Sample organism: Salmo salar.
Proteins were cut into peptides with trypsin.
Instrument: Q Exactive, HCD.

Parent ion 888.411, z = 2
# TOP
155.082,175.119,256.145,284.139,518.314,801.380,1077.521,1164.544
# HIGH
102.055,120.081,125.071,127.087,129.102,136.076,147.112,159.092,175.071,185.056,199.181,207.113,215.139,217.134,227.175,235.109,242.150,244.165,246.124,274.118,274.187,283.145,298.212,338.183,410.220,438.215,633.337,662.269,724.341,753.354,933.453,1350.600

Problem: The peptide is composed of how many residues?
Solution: A total of 16 residues.

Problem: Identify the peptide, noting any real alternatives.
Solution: SSPGPWSGSNWDMIVR (confidence 0.99)

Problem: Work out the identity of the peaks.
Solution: 1164.544 (y10), 801.380 (y14²⁺), 155.082 (internal PG), 175.119 (y1), 1077.521 (y9), 284.139 (internal PW), 518.314 (y4), 256.145 (internal PW-CO), 724.341 (y12²⁺), 159.092 (imm. W), 274.187 (y2), 246.124 (internal WS-CO), 933.453 (y7), 633.337 (y5), 127.087 (internal PG-CO), 438.215 (internal PGPW), 274.118 (internal WS), 175.071 (b2)

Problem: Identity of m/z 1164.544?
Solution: For m/z 1164.544, the assignment is y10: the last 10 residues (SGSNWDMIVR), charge 1+.

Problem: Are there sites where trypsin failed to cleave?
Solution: The peptide contains none.

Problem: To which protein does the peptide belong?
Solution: Oncoprotein-induced transcript 3 protein (oit3, A0ABM3DHJ1), residues 336 to 351.

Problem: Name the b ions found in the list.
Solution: b2.